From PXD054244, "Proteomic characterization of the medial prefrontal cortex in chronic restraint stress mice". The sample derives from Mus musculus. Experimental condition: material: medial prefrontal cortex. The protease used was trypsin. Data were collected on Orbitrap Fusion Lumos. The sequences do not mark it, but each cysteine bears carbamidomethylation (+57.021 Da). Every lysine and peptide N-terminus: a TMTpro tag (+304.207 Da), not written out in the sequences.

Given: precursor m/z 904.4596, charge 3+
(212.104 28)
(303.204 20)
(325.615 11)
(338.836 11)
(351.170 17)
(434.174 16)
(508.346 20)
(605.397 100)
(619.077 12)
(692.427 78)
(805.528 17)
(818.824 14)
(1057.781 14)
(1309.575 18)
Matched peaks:
303.204  y3²⁺
508.346  y2
605.397  y3
692.427  y4
ID: HTAFNFDGAHPVFCNSPGK (prob. 60%) / other (prob. 40%)